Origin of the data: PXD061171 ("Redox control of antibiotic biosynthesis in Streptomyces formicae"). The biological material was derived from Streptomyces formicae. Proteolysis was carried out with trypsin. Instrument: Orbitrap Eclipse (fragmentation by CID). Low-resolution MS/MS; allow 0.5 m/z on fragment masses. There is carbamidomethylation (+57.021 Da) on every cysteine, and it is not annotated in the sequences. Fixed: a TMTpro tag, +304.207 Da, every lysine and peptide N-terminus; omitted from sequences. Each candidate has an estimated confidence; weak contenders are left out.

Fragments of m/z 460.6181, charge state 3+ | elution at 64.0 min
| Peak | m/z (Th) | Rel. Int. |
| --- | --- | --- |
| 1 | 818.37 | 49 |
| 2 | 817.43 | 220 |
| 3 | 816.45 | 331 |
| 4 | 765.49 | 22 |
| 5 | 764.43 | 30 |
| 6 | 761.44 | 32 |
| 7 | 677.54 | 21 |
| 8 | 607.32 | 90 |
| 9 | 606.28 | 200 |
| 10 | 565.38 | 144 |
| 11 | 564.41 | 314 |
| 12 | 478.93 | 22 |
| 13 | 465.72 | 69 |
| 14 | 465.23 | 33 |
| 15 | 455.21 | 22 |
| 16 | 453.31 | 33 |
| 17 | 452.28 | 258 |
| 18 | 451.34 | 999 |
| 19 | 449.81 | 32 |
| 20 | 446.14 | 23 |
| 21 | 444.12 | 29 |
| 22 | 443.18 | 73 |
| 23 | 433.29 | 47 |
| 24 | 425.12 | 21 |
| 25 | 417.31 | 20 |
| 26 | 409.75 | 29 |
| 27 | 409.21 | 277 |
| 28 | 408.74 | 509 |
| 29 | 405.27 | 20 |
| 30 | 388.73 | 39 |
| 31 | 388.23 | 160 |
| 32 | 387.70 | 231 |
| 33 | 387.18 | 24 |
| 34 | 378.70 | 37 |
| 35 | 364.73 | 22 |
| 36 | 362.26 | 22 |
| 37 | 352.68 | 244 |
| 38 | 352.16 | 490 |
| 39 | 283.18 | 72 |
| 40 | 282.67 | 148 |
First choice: DDAPLIK (very strong)
Mods: only the fixed ones | Elemental formula: C50[13C]14H108N10[15N]4O18 | Mass error: +0.5 ppm | Matched intensity: 74% | Backbone bonds with an ion: 4 of 6 | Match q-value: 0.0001 | Species: Streptomyces formicae | Residues the ladder does not order: D1-A3
Ion assignments:
282.67  y2^2+
352.16  b4^2+
387.70  y4^2+
408.74  b5^2+
433.29  y1-H2O
451.34  y1
452.28  y1 isotope
465.23  b6^2+
564.41  y2
565.38  y2 isotope
606.28  b3
607.32  b3 isotope
677.54  y3
816.45  b5
817.43  b5 isotope